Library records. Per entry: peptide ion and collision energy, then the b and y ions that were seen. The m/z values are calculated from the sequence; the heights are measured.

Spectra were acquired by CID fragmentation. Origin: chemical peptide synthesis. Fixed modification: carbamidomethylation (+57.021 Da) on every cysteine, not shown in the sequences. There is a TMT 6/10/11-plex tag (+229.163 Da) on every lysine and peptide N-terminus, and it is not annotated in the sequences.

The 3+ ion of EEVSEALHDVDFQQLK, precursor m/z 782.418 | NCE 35
359.213  2 <b1>
376.276  26 <y1>
488.255  5 <b2>
489.360  29 <y2>
553.824  1 <y7++>
562.793  19 <b8++>
587.324  4 <b3>
611.337  7 <y8++>
617.418  26 <y3>
620.306  95 <b9++>
669.841  47 <b10++>
674.356  2 <b4>
679.867  24 <y9++>
727.354  100 <b11++>
736.409  4 <y10++>
745.477  26 <y4>
771.927  5 <y11++>
800.888  16 <b12++>
803.398  14 <b5>
836.449  2 <y12++>
864.918  37 <b13++>
874.436  25 <b6>
892.545  34 <y5>
929.499  43 <y14++>
985.489  34 <b15++>
987.520  50 <b7>
994.020  1 <y15++>
1007.572  30 <y6>
1106.641  14 <y7>
1124.578  3 <b8>
1221.668  19 <y8>
1239.605  1 <b9>
1338.674  1 <b10>
1358.727  1 <y9>

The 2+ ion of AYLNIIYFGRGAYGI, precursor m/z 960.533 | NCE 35
301.207  14 <b1>
352.187  2 <y3>
464.271  43 <b2>
502.253  2 <y9++>
558.795  2 <y10++>
577.355  34 <b3>
636.346  4 <y6>
691.398  88 <b4>
693.368  34 <y7>
720.914  59 <b10++>
728.901  3 <y13++>
749.424  16 <b11++>
784.943  47 <b12++>
804.482  96 <b5>
810.433  1 <y14++>
840.436  39 <y8>
866.475  82 <b13++>
894.985  85 <b14++>
917.566  98 <b6>
1003.500  97 <y9>
1080.629  44 <b7>
1116.584  100 <y10>
1227.698  28 <b8>
1229.668  36 <y11>
1284.719  8 <b9>
1343.711  66 <y12>
1440.820  1 <b10>
1456.795  43 <y13>
1568.879  3 <b12>
1619.858  46 <y14>
1731.942  2 <b13>

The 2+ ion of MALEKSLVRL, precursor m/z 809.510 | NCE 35
361.211  12 <b1>
432.248  11 <b2>
472.826  14 <y6++>
500.355  4 <y4>
516.320  4 <b5++>
537.348  9 <y7++>
545.332  12 <b3>
559.836  7 <b6++>
587.388  14 <y5>
593.890  4 <y8++>
616.378  2 <b7++>
629.408  8 <y9++>
665.912  25 <b8++>
674.374  27 <b4>
743.963  100 <b9++>
944.645  26 <y6>
1031.632  7 <b5>
1073.688  11 <y7>
1118.664  4 <b6>
1186.772  11 <y8>
1257.809  18 <y9>

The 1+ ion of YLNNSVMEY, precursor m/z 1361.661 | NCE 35
393.234  3 <b1>
506.318  8 <b2>
620.361  10 <b3>
734.403  18 <b4>
821.435  35 <b5>
920.504  54 <b6>
969.435  1 <y8>
1051.544  47 <b7>
1180.587  100 <b8>

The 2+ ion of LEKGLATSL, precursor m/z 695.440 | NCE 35
320.182  1 <y3>
343.254  11 <b1>
443.792  15 <b4++>
472.297  19 <b2>
500.334  75 <b5++>
504.303  2 <y5>
524.316  2 <y8++>
535.852  100 <b6++>
561.324  1 <y6>
586.376  70 <b7++>
629.892  77 <b8++>
829.555  6 <b3>
886.576  3 <b4>
918.582  18 <y7>
999.660  9 <b5>
1047.625  15 <y8>
1070.697  6 <b6>
1171.745  1 <b7>

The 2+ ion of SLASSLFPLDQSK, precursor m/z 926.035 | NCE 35
317.202  13 <b1>
376.276  23 <y1>
430.286  23 <b2>
463.308  13 <y2>
501.323  31 <b3>
532.303  1 <y7++>
588.355  28 <b4>
591.366  100 <y3>
675.387  58 <b5>
706.393  20 <y4>
788.472  83 <b6>
819.477  8 <y5>
916.530  79 <y6>
935.540  80 <b7>
1032.593  3 <b8>
1063.599  81 <y7>
1145.677  8 <b9>
1176.683  23 <y8>
1260.704  65 <b10>
1263.715  23 <y9>
1350.747  29 <y10>
1388.762  6 <b11>
1421.784  17 <y11>
1475.794  7 <b12>
1534.868  7 <y12>